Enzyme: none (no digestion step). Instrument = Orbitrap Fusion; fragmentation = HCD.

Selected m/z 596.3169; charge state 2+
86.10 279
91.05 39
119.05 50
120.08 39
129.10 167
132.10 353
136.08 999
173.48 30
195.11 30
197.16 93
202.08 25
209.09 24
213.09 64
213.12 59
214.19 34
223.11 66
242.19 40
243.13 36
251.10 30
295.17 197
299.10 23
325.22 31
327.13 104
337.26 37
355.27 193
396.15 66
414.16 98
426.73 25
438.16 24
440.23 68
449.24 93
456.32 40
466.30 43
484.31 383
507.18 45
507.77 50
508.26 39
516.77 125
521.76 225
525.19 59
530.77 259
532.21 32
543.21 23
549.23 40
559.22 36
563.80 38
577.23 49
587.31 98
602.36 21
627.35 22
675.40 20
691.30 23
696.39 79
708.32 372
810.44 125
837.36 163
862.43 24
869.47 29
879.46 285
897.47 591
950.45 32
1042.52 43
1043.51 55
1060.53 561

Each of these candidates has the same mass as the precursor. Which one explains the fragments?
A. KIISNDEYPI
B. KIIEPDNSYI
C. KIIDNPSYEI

B, KIIEPDNSYI. b and y ions that find a matching peak: 7 for A, 14 for B and 7 for C.

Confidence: 99%
Peak identities: 86.10 (imm(L/I)); 132.10 (y1); 136.08 (imm(Y)); 202.08 (int NS); 213.09 (int PD); 214.19 (a2); 223.11 (int SY-CO); 242.19 (b2); 243.13 (int IE); 251.10 (int SY); 295.17 (y2); 327.13 (int PDN); 337.26 (b3-H2O); 355.27 (b3); 414.16 (int PDNS); 440.23 (b8-H2O++); 449.24 (b8++); 456.32 (a4); 466.30 (b4-H2O); 484.31 (b4); 521.76 (b9-H2O++); 530.77 (b9++); 577.23 (int PDNSY); 587.31 (precursor-H2O++); 691.30 (y6-NH3); 696.39 (b6); 708.32 (y6); 810.44 (b7); 837.36 (y7); 869.47 (a8); 879.46 (b8-H2O); 897.47 (b8); 950.45 (y8); 1042.52 (b9-H2O); 1043.51 (b9-NH3); 1060.53 (b9)